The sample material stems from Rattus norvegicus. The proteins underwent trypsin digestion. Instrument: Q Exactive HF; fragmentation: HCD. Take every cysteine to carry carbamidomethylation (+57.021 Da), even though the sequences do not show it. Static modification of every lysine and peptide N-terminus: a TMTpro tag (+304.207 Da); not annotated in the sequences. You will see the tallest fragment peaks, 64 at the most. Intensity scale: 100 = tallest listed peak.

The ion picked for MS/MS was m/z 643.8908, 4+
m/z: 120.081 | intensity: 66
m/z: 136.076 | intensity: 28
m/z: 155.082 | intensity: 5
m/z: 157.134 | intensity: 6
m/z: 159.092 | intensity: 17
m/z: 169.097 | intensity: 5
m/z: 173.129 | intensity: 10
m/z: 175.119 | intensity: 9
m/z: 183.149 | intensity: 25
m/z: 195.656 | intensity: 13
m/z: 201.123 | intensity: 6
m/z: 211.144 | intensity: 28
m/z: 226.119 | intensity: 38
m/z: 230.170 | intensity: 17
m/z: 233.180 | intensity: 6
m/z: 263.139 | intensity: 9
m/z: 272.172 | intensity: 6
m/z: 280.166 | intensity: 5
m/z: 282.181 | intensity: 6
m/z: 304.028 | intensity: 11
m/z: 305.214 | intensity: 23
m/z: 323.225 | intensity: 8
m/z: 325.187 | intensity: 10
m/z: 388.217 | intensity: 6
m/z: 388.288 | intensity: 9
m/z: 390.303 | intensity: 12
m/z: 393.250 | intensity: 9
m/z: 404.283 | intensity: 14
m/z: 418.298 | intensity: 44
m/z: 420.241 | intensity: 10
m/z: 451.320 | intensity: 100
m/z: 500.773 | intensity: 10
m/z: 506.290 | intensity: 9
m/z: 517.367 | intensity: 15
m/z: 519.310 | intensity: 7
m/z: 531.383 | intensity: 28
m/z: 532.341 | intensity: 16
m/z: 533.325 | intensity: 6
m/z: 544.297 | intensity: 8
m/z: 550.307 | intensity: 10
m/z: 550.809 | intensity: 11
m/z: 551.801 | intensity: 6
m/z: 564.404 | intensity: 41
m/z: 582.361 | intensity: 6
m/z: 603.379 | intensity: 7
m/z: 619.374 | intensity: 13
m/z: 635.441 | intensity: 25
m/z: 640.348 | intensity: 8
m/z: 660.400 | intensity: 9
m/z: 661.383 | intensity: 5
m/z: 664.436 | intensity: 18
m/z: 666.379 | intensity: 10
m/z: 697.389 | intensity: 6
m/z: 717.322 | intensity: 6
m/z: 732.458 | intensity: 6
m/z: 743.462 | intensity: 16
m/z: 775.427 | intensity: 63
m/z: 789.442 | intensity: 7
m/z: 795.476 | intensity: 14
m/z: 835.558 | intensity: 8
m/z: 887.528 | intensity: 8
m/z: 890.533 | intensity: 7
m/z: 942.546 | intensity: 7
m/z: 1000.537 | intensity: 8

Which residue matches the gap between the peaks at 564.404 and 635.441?
Taking the difference yields 71.037, in agreement with alanine (A), residue mass 71.037.

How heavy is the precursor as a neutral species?
Neutral mass: 2571.534 Da; formula: (m/z − 1.00728) × 4.

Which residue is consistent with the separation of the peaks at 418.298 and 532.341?
Between the peaks lies a gap of 114.043, matching asparagine (N), for which the residue mass is 114.043.

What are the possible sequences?
INQDPQVMLAPLISIALK (99%)

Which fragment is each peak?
{"451.320": "y(1)", "564.404": "y(2)", "635.441": "y(3)", "835.558": "y(5)", "418.298": "b(1)", "532.341": "b(2)", "660.400": "b(3)", "775.427": "b(4)", "1000.537": "b(6)", "390.303": "a(1)", "282.181": "internal LAP", "325.187": "internal PQV", "640.348": "internal PQVMLA", "305.214": "intact tag"}